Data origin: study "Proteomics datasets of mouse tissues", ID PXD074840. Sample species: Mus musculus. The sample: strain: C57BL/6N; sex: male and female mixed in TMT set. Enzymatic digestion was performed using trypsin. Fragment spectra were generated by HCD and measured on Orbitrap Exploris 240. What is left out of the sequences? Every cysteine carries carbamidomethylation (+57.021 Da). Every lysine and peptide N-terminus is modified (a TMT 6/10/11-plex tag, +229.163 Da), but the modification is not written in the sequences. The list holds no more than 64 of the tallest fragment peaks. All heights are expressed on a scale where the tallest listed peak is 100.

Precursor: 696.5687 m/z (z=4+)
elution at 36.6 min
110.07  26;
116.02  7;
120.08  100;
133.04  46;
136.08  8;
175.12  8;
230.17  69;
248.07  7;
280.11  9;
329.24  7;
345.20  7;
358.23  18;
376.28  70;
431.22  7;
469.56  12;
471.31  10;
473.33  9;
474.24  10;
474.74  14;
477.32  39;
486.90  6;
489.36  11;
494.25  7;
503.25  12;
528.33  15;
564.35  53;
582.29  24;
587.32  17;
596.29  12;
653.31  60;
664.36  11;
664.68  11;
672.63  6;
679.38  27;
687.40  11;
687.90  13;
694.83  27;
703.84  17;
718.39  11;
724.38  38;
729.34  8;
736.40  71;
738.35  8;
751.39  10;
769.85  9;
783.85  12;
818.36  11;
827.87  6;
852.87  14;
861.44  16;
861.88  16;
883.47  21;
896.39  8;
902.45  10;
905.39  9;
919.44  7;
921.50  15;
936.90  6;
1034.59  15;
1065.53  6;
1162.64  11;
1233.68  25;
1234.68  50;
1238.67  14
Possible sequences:
  DELHHSGWNTCSSCFGDSTK (99%)
Chemical formula: C111[13C]8H177N31[15N]2O40S2
Error: -0.9 ppm
Explained intensity: 67%
Bond coverage: 17 of 19
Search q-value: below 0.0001
Peak annotations: 110.07 is imm. H, 120.08 is imm. F, 133.04 is imm. C(cam), 230.17 is whole tag, 248.07 is internal-CS, 345.20 is b(1), 376.28 is y(1), 431.22 is b(5) 2+, 469.56 is b(10) 3+, 474.24 is b(2), 474.74 is b(6) 2+, 477.32 is y(2), 494.25 is b(7)-H2O 2+, 503.25 is b(7) 2+, 564.35 is y(3), 587.32 is b(3), 596.29 is b(8) 2+, 653.31 is b(9) 2+, 679.38 is y(4), 694.83 is b(10)-H2O 2+, 703.84 is b(10) 2+, 718.39 is y(5)-H2O, 724.38 is b(4), 736.40 is y(5), 783.85 is b(11) 2+, 818.36 is b(12)-H2O 2+, 861.44 is b(5), 861.88 is b(13)-H2O 2+, 883.47 is y(6)